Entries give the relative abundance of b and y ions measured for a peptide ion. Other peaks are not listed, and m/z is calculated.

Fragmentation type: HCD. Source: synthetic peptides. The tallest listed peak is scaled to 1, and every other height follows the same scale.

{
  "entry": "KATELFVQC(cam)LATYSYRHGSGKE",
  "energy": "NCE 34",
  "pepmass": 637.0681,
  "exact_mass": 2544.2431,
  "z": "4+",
  "ms2": [[1355.634, 0.05, "y12"], [1284.597, 0.06, "y11"], [1183.549, 0.09, "y10"], [1077.540, 0.05, "b9"], [1020.486, 0.15, "y9"], [933.454, 0.08, "y8"], [928.441, 0.05, "y16++"], [917.509, 0.14, "b8"], [878.907, 0.14, "y15++"], [814.878, 0.51, "y14++"], [789.451, 0.39, "b7"], [770.390, 0.07, "y7"], [734.863, 0.45, "y13++"], [690.382, 0.96, "b6"], [678.321, 1.00, "y12++"], [668.320, 0.02, "y17+++"], [642.802, 0.64, "y11++"], [631.334, 0.02, "b11++"], [614.289, 0.18, "y6"], [592.278, 0.32, "y10++"], [586.274, 0.03, "y15+++"], [543.588, 0.03, "y14+++"], [543.314, 0.47, "b5"], [539.273, 0.09, "b9++"], [510.746, 0.19, "y9++"], [490.244, 0.01, "y13+++"], [477.230, 0.17, "y5"], [467.230, 0.07, "y8++"], [459.258, 0.06, "b8++"], [452.549, 0.03, "y12+++"], [430.230, 0.10, "b4"], [428.870, 0.02, "y11+++"], [420.209, 0.06, "y4"], [395.229, 0.09, "b7++"], [395.188, 0.01, "y10+++"], [345.695, 0.05, "b6++"], [333.177, 0.08, "y3"], [301.187, 0.03, "b3"], [276.155, 0.07, "y2"], [200.139, 0.05, "b2"], [148.060, 0.24, "y1"]]
}

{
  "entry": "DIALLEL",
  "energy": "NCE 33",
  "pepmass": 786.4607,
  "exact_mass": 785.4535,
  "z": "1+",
  "ms2": [[671.434, 0.01, "y6"], [655.366, 0.02, "b6"], [558.350, 0.01, "y5"], [526.324, 0.06, "b5"], [487.313, 0.01, "y4"], [413.239, 0.46, "b4"], [374.229, 0.03, "y3"], [300.155, 1.00, "b3"], [261.145, 0.03, "y2"], [229.118, 0.25, "b2"], [132.102, 0.01, "y1"]]
}

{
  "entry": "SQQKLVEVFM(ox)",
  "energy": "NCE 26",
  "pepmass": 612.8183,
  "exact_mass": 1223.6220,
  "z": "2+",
  "ms2": [[1059.583, 0.26, "b9"], [1009.539, 0.12, "y8"], [912.515, 0.48, "b8"], [881.480, 0.06, "y7"], [813.446, 0.22, "b7"], [753.385, 0.02, "y6"], [684.404, 0.27, "b6"], [640.301, 0.04, "y5"], [585.336, 0.10, "b5"], [541.233, 0.14, "y4"], [530.295, 0.02, "b9++"], [505.273, 0.01, "y8++"], [472.251, 0.03, "b4"], [456.761, 0.07, "b8++"], [412.190, 0.14, "y3"], [407.227, 0.04, "b7++"], [344.156, 0.05, "b3"], [313.122, 1.00, "y2"], [216.098, 0.13, "b2"], [166.053, 0.68, "y1"]]
}

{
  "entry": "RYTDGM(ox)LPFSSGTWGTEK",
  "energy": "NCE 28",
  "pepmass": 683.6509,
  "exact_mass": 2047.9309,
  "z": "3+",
  "ms2": [[1196.558, 0.52, "y11"], [1184.541, 0.06, "b10"], [1099.505, 0.24, "y10"], [1097.508, 0.07, "b9"], [952.437, 0.57, "y9"], [865.405, 0.24, "y8"], [865.391, 0.24, "y16++"], [853.387, 1.00, "b7"], [778.373, 0.22, "y7"], [740.303, 0.91, "b6"], [721.352, 0.07, "y6"], [655.325, 0.10, "y12++"], [620.304, 0.07, "y5"], [598.783, 0.65, "y11++"], [593.268, 0.37, "b5"], [592.774, 0.05, "b10++"], [549.258, 0.01, "b9++"], [536.246, 0.08, "b4"], [475.724, 0.10, "b8++"], [434.225, 0.11, "y4"], [427.197, 0.10, "b7++"], [377.203, 0.02, "y3"], [370.655, 0.20, "b6++"], [297.138, 0.01, "b5++"], [276.155, 0.03, "y2"], [147.113, 0.07, "y1"]]
}

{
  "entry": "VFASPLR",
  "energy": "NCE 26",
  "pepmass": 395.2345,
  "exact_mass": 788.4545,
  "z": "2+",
  "ms2": [[690.393, 0.28, "y6"], [543.325, 1.00, "y5"], [472.288, 0.20, "y4"], [405.213, 0.01, "b4"], [385.256, 0.08, "y3"], [345.700, 0.02, "y6++"], [318.181, 0.02, "b3"], [288.203, 0.01, "y2"], [272.166, 0.01, "y5++"], [247.144, 0.17, "b2"], [236.648, 0.01, "y4++"], [175.119, 0.04, "y1"]]
}

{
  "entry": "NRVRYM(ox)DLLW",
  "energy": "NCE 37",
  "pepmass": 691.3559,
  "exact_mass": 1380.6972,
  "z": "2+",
  "ms2": [[589.311, 0.09, "b9++"], [532.769, 0.15, "b8++"], [526.321, 0.15, "b4"], [476.227, 1.00, "b7++"], [370.220, 0.07, "b3"], [318.181, 0.38, "y2"], [271.151, 0.16, "b2"], [205.097, 0.85, "y1"]]
}

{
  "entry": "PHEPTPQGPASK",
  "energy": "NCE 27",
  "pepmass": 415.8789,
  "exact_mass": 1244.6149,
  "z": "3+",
  "ms2": [[684.367, 0.50, "y7"], [659.315, 0.03, "b6"], [587.315, 0.19, "y6"], [574.788, 0.02, "y11++"], [562.262, 0.47, "b5"], [471.227, 0.03, "b9++"], [461.214, 0.09, "b4"], [459.256, 0.75, "y5"], [422.701, 0.04, "b8++"], [402.235, 0.17, "y4"], [394.190, 0.07, "b7++"], [364.162, 0.37, "b3"], [342.687, 1.00, "y7++"], [330.161, 0.03, "b6++"], [305.182, 0.03, "y3"], [281.635, 0.12, "b5++"], [235.119, 0.33, "b2"], [234.145, 0.08, "y2"], [231.111, 0.22, "b4++"], [230.132, 0.05, "y5++"], [201.621, 0.04, "y4++"], [147.113, 0.06, "y1"]]
}

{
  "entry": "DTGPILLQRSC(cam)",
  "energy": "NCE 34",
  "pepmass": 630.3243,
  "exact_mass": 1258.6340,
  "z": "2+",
  "ms2": [[1081.600, 0.01, "b10"], [1043.567, 0.13, "y9"], [994.568, 0.01, "b9"], [986.545, 0.12, "y8"], [889.492, 0.15, "y7"], [776.408, 0.86, "y6"], [710.408, 0.01, "b7"], [663.324, 1.00, "y5"], [597.324, 0.06, "b6"], [550.240, 0.56, "y4"], [522.287, 0.04, "y9++"], [493.776, 0.20, "y8++"], [484.240, 0.09, "b5"], [445.250, 0.01, "y7++"], [422.182, 0.23, "y3"], [388.708, 0.01, "y6++"], [371.156, 0.08, "b4"], [332.166, 0.01, "y5++"], [274.103, 0.02, "b3"], [266.081, 0.08, "y2"], [217.082, 0.07, "b2"], [179.048, 0.14, "y1"]]
}